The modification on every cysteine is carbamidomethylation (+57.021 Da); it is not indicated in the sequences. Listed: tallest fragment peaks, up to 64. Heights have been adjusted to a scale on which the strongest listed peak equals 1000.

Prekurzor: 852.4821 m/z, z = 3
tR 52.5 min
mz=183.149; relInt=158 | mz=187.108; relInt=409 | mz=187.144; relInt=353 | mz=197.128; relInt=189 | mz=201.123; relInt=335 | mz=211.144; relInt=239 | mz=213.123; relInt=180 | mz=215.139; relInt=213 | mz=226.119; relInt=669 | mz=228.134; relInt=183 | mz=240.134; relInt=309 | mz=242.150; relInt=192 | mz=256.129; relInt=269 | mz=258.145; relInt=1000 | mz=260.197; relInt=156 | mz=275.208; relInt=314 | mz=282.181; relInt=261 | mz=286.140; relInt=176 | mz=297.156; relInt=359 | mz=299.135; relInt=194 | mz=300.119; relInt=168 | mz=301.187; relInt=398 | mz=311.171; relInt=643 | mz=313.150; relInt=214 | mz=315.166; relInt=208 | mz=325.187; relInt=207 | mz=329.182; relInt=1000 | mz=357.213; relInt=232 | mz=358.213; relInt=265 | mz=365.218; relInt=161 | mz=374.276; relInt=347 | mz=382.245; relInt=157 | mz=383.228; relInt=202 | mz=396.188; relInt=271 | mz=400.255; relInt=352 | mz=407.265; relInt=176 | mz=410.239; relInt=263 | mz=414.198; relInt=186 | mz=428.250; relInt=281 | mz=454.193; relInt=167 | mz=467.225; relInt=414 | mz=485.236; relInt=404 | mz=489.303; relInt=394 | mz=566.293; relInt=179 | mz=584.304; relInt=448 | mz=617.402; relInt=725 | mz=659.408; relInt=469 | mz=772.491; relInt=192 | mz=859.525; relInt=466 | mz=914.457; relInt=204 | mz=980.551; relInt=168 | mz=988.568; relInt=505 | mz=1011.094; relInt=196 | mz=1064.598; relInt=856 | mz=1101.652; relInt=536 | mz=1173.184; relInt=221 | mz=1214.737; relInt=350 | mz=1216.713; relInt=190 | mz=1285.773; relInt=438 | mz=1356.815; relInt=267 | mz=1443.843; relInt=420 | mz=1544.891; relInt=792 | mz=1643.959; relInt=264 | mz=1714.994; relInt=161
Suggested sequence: VSLGAPASGTAVTSAALLESLGIDVKK (0.99)
Mods: none
Elemental formula: C112H195N29O38
Theoretical neutral mass: 2554.4218 Da
Mass error: +1.1 ppm
Intensity explained: 63%
Backbone bonds with an ion: 19 of 26
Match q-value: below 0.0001
Protein: Immunogenic protein (VSAL_I1229, B6EJP9)
Neutral mass: 2554.424 Da
Assigned peaks: y2 = 275.208; y3 = 374.276; y4 = 489.303; y6 = 659.408; y7 = 772.491; y8 = 859.525; y9 = 988.568; y10 = 1101.652; y11 = 1214.737; y12 = 1285.773; y13 = 1356.815; y14 = 1443.843; y15 = 1544.891; y16 = 1643.959; y17 = 1714.994; y20(2+) = 980.551; y22(2+) = 1064.598; b2 = 187.108; b4 = 357.213; b5 = 428.250; b3-H2O = 282.181; b5-H2O = 410.239; a5 = 400.255; int(GAP) = 226.119; int(APA) = 240.134; int(LGA) = 242.150; int(PAS) = 256.129; int(SLG) = 258.145; int(GID) = 286.140; int(GAPA) = 297.156; int(PASG) = 313.150; int(SLGA) = 329.182; int(PASGT) = 414.198; int(PASGTA) = 485.236

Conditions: The sample was taken from Aliivibrio salmonicida LFI1238. Conditions of this sample: strain: LFI1238; medium: minimal medium with 1% beta-chitin as sole carbon source; time: mid-exponential phase. Peptides were produced with trypsin as the protease. MS instrument: Q Exactive | fragmentation: HCD.